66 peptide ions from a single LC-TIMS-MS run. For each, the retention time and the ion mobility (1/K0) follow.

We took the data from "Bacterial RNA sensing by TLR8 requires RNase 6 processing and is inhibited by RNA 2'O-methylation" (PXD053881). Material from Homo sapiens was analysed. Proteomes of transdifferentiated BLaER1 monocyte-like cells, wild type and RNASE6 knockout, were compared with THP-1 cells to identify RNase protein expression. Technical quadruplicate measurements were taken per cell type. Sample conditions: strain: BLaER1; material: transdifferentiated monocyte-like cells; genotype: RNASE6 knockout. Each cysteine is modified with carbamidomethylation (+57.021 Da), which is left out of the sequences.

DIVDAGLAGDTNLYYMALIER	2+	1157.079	90.5	1.249
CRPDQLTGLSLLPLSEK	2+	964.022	74.1	1.134
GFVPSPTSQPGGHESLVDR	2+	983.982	42.2	1.115
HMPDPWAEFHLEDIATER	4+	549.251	77.7	0.797
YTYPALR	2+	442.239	34.1	0.790
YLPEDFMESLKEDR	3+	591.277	73.3	0.856
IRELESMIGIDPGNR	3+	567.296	60.3	0.807
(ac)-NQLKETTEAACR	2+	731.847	21.0	0.986
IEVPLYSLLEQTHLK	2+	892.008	84.9	1.204
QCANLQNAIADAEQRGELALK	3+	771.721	74.2	1.033
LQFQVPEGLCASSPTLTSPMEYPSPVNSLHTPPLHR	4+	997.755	82.6	1.054
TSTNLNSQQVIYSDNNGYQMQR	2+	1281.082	46.8	1.284
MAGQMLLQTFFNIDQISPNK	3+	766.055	92.3	0.966
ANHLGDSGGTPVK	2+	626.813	7.5	0.938
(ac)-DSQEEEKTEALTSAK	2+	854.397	18.6	1.057
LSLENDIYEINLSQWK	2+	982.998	85.4	1.144
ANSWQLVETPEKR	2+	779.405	36.1	1.042
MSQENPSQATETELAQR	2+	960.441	31.2	1.082
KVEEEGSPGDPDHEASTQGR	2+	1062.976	7.3	1.130
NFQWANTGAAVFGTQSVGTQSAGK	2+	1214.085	73.0	1.256
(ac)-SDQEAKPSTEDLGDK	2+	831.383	19.0	1.040
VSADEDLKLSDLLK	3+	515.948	69.1	0.810
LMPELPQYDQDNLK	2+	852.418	63.7	1.058
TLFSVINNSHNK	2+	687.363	37.0	0.996
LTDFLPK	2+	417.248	44.7	0.776
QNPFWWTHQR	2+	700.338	50.2	0.963
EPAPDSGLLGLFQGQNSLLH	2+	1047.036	89.4	1.185
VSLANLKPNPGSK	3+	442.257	28.5	0.766
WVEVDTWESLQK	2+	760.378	69.6	1.001
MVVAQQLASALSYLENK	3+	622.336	89.8	0.878
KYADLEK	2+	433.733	11.3	0.791
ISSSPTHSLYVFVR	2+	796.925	52.2	1.072
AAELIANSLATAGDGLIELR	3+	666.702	85.9	0.955
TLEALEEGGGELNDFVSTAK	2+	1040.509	76.6	1.193
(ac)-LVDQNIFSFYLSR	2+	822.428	94.1	1.054
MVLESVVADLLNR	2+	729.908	90.6	0.988
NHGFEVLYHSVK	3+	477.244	31.4	0.782
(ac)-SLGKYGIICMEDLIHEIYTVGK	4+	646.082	90.1	0.876
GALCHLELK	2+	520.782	25.6	0.862
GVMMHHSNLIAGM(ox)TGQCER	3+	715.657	35.4	0.897
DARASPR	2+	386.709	6.1	0.741
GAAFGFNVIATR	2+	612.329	67.2	0.922
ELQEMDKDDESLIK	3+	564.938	38.7	0.829
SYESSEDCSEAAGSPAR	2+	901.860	12.1	1.065
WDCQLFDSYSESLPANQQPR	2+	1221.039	75.4	1.258
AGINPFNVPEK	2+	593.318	51.1	0.890
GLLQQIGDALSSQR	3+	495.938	81.7	0.787
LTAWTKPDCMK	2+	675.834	27.2	0.976
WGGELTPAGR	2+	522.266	30.2	0.821
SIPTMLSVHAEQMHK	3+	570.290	40.3	0.843
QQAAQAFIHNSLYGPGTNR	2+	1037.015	48.2	1.210
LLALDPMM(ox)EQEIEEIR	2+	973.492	84.1	1.171
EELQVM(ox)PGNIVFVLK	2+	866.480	82.5	1.091
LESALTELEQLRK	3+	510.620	63.9	0.767
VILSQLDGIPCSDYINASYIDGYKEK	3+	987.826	80.2	1.074
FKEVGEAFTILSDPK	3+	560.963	66.4	0.816
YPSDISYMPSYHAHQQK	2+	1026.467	33.7	1.146
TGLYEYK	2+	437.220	19.6	0.771
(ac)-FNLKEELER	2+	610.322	46.0	0.924
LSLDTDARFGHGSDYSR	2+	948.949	44.9	1.122
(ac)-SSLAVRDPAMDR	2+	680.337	38.5	0.980
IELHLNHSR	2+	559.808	12.2	0.890
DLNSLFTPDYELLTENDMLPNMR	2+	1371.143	93.7	1.345
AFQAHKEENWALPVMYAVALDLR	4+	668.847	87.2	0.944
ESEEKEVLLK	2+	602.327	15.4	0.933
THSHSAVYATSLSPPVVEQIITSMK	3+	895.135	81.3	0.970